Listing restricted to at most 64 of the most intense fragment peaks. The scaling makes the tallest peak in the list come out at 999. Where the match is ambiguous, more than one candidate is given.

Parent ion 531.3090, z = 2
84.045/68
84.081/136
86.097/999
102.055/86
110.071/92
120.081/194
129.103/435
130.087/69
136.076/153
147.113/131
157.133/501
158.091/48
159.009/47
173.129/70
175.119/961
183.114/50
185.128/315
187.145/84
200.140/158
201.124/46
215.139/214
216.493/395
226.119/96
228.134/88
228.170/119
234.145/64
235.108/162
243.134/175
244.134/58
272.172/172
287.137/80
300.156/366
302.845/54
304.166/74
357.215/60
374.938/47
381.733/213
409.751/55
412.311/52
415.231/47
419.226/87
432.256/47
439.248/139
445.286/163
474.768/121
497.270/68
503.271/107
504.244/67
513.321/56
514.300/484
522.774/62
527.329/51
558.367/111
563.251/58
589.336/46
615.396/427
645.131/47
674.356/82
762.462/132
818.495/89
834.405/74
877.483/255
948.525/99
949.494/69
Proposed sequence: LADFGLARAK [near certain, 99%]
PTMs: none
Mass error: +0.5 ppm
Backbone bonds with an ion: 7 of 9
Measured neutral mass: 1060.603 Da
Order taken from the database: A7-A9
Peak labels: imm K-NH3 (84.081), imm L/I (86.097), imm F (120.081), y1-H2O (129.103), y1-NH3 (130.087), y1 (147.113), a2 (157.133), b2 (185.128), y2-H2O (200.140), y2-NH3 (201.124), b3 (300.156), y7^2+ (381.733), y8^2+ (439.248), y4 (445.286), y9^2+ (474.768), b5 (504.244), y5 (558.367), y6 (615.396), y7 (762.462), y8 (877.483), y9 (948.525)

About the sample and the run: The biological source of the sample is Mus musculus. Conditions of this sample: strain: NRAS-mutated mouse melanoma cells; material: cultured melanoma cells; medium: HAM F-12 with 10% fetal bovine serum; extract: anti-ARAF immunoprecipitation, on-bead tryptic digest. Digestion enzyme: trypsin. MS/MS on Q Exactive HF-X, fragmentation by HCD.